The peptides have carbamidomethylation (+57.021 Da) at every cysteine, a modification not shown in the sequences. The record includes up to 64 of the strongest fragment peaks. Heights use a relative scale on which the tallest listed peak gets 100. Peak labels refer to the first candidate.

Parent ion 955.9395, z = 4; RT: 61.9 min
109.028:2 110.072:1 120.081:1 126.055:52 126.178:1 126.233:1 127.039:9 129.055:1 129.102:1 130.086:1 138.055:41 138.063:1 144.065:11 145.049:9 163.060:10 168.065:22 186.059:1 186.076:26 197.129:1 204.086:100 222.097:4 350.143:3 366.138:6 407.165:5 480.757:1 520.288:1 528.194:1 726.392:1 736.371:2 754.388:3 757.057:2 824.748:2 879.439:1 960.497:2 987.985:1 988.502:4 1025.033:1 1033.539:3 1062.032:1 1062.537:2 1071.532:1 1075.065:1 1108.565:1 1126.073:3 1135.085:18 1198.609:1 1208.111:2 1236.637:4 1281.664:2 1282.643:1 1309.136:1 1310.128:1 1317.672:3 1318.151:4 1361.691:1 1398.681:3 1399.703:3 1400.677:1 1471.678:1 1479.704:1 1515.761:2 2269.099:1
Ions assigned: [(197.129, "b2"), (520.288, "b5"), (754.388, "b7"), (988.502, "b9"), (1361.691, "b12"), (960.497, "b17(2+)"), (129.102, "y1-H2O"), (130.086, "y1-NH3"), (726.392, "a7"), (138.055, "HexNAc fragment oxonium"), (144.065, "HexNAc fragment oxonium"), (168.065, "HexNAc-2H2O oxonium"), (186.076, "HexNAc-H2O oxonium"), (204.086, "HexNAc oxonium"), (366.138, "HexHexNAc oxonium"), (528.194, "Hex2HexNAc oxonium"), (757.057, "Y1(3+)"), (824.748, "Y2(3+)"), (1135.085, "Y1(2+)"), (1208.111, "Y1+Fuc(2+)"), (1236.637, "Y2(2+)"), (1398.681, "Y4(2+)"), (1479.704, "Y5(2+)"), (110.072, "imm. H"), (120.081, "imm. F")]
Candidate peptides: {"VPVSHSFPHPLYNMSLLK plus an N-glycan near 1753 Da; its composition is open, taking the precursor as the M+2 isotope peak": 0.90}
Observed mass: 3819.729 Da

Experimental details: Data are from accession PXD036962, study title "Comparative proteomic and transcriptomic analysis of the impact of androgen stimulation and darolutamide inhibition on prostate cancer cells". Species sampled: Homo sapiens. Protease for the digest: trypsin. Note that the data were acquired on Q Exactive Plus with HCD fragmentation.